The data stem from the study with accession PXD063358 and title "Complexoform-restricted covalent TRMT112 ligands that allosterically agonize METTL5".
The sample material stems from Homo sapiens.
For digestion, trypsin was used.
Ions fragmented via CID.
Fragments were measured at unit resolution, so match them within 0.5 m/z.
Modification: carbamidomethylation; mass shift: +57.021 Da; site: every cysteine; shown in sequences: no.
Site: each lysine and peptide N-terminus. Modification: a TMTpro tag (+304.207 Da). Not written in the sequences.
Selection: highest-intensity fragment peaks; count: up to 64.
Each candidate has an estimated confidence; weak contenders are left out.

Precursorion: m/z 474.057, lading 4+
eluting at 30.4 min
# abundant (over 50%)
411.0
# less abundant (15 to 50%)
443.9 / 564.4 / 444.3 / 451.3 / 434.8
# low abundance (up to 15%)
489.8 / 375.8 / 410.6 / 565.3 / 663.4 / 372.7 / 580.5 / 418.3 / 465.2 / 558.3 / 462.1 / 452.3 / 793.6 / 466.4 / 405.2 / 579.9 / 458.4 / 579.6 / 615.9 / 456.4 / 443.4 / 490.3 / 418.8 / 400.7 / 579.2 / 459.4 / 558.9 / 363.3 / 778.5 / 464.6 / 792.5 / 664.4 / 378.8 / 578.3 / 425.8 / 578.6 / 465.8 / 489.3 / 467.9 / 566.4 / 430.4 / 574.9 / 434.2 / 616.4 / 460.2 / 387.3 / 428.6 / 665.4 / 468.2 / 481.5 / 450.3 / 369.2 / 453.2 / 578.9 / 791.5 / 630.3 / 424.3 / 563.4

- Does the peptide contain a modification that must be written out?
  No, nothing to report.

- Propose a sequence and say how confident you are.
  KLQHDVLK 99%

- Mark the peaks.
  451.3  y1
564.4  y2
663.4  y3
778.5  y4
489.8  b3++
411.0  b5+++
443.9  b6+++
452.3  y1 13C
565.3  y2 13C
664.4  y3 13C

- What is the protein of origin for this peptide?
  Calcium uptake protein 1, mitochondrial (MICU1, Q9BPX6), residues 302 to 309.

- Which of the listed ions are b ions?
  b3, b5 and b6.

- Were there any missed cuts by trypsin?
  The enzyme failed to cut after K1, giving a count of 1.

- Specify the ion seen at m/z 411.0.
  The annotation at m/z 411.0 is b5+++, which stands for the first 5 residues (KLQHD), charge 3+.